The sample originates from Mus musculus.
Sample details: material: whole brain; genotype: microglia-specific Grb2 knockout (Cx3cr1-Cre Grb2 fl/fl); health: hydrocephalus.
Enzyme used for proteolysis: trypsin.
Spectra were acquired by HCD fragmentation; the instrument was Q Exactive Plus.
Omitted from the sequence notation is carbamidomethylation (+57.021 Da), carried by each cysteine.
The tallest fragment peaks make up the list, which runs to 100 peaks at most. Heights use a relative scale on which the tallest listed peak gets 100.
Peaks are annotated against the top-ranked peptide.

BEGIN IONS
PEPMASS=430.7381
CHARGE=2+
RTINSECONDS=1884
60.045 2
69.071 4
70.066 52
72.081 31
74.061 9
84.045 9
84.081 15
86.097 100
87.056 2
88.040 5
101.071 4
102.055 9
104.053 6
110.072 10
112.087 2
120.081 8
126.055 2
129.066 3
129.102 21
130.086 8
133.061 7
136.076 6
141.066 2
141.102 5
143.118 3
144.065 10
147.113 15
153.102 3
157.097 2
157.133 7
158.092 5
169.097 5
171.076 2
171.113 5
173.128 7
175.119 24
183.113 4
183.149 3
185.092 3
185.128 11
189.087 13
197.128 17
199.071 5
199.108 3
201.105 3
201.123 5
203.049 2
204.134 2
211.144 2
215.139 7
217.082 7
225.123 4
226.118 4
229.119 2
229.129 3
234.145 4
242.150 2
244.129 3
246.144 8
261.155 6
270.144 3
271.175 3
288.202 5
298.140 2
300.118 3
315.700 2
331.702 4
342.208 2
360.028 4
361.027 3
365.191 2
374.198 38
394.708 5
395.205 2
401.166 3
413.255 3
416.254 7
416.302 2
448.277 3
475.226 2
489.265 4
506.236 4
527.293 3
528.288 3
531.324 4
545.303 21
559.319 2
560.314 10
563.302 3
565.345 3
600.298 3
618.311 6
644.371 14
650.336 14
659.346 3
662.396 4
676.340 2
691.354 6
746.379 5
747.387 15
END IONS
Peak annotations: 147.113 [y1], 234.145 [y2], 448.277 [y4], 563.302 [y5], 650.336 [y6], 747.387 [y7], 374.198 [y7++], 211.144 [b2], 129.102 [y1-H2O], 130.086 [y1-NH3], 365.191 [y7-H2O++], 183.149 [a2], 300.118 [PSD internal], 401.166 [PSDT internal], 60.045 [immonium S], 70.066 [immonium P], 74.061 [immonium T], 84.081 [immonium K-NH3], 86.097 [immonium L/I], 88.040 [immonium D]
Candidates:
  IPSDTLSK (confidence 98%)
Modified residues: none; Formula: C37H65N9O14; Error: -4.0 ppm; Intensity explained: 42%; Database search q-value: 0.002; Neutral mass: 859.462 Da; Stretches of unproven order: T5-L6